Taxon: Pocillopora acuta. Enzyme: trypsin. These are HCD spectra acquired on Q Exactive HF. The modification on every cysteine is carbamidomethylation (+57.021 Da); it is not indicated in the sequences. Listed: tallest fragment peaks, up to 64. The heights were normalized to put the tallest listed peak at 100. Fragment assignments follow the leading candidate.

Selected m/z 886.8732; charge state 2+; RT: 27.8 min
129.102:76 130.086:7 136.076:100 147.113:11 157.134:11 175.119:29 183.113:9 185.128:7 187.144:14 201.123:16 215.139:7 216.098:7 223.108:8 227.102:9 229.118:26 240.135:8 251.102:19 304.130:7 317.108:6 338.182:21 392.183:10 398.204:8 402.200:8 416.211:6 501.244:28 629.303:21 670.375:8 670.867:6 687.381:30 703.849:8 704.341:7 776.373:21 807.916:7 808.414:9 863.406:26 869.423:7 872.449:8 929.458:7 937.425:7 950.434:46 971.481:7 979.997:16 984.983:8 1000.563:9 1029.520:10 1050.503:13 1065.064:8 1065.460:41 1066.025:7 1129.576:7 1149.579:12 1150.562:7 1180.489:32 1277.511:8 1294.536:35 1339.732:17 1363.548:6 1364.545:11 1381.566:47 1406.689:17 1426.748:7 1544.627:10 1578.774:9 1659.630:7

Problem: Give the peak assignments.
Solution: 136.08 (imm(Y)); 175.12 (y1); 201.12 (a2); 223.11 (int(YS-CO)); 229.12 (b2); 251.10 (int(YS)); 317.11 (int(SND)); 338.18 (y2); 392.18 (b3); 501.24 (y3); 629.30 (y4); 776.37 (y5); 863.41 (y6); 950.43 (y7); 1065.46 (y8); 1180.49 (y9); 1277.51 (y10-NH3); 1294.54 (y10); 1363.55 (y11-H2O); 1364.55 (y11-NH3); 1381.57 (y11); 1544.63 (y12)

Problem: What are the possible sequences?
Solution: LDYSNDDSSFQYYR
Confidence: near certain

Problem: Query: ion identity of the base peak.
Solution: For m/z 136.076, the assignment is imm(Y): the immonium ion of tyrosine.

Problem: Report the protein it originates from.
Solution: F5/8 type C domain-containing protein (PMEA_00023376, A0AAU9XHX9, Pocillopora meandrina), residues 231 to 244.